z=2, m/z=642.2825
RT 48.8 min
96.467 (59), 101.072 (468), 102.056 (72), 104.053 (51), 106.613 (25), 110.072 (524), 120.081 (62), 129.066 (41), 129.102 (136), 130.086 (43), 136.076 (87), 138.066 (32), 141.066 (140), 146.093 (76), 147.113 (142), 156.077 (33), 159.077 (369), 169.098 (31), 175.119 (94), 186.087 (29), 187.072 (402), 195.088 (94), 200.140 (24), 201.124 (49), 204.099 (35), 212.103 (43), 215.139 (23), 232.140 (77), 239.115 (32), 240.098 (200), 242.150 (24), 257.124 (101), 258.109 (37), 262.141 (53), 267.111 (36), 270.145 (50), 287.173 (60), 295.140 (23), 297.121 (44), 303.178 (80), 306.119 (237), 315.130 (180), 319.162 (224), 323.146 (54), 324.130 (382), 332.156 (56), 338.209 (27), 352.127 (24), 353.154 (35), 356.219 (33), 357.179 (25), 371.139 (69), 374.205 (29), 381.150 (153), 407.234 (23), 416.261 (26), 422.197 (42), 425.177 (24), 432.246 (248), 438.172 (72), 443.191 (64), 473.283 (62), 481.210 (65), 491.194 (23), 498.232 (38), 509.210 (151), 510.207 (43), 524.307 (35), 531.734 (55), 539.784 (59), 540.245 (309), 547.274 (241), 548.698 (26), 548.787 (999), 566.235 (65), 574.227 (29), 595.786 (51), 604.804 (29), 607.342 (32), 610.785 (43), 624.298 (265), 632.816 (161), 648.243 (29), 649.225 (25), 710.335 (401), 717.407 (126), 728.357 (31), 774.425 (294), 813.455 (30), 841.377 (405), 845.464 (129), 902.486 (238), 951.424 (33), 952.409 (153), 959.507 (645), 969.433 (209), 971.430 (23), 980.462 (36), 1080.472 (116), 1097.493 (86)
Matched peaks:
101.072: immonium Q
102.056: immonium E
104.053: immonium M
129.102: y1-H2O
130.086: y1-NH3
136.076: immonium Y
147.113: y1
159.077: a2
187.072: b2
262.141: y2
297.121: b3-H2O
315.130: b3
319.162: y3
425.177: b4-H2O
432.246: y4
443.191: b4
540.245: y9-H2O++
547.274: y5
574.227: b5
710.335: y6
841.377: y7
951.424: y8-H2O
952.409: y8-NH3
969.433: y8
1080.472: y9-NH3
1097.493: y9
Proposed peptide: GEQQMYDLGDK (prob. 99%)
Modifications: none | Chemical formula: C53H82N14O21S | Calculated mass: 1282.5500 Da | Precursor mass error: +0.4 ppm | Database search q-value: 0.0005 | Protein: Serine hydroxymethyltransferase (WBGene00093558, A0A2A6CDH5) | Position in protein: 840-850 | Protein's organism: Pristionchus pacificus | Precursor neutral mass: 1282.550 Da
Probably co-isolated: GEHGGAGPFGLAGR (2+), giving y1 175.119, y2 232.140, y3 303.178, b3 324.130, b4 381.150, y4 416.261, b5 438.172, y5 473.283, b6 509.210, b7 566.235, y7 717.407, y8 774.425, y9 845.464, y10 902.486, y11 959.507, b11 980.462

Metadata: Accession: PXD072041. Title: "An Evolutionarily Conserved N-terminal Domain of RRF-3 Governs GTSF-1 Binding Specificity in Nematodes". Species listed for the study: Caenorhabditis briggsae and Pristionchus pacificus. The study tests whether the nematode GTSF-1 binds the RNA-dependent RNA polymerase RRF-3, rather than PIWI, across nematode species, and maps the binding domain. Immunoprecipitation with mass spectrometry of GTSF-1 from gravid adult lysates of C. briggsae and P. pacificus was compared with rabbit IgG control pull-downs or gtsf-1 deletion animals, with 4 biological replicates. The sample: material: whole animals (gravid adults); genotype: wild type; treatment: IgG control (rabbit IgG); time: adult; extract: immunoprecipitation. Protein cleavage by trypsin. Peptides were fragmented with HCD and the spectra were recorded on Q Exactive Plus.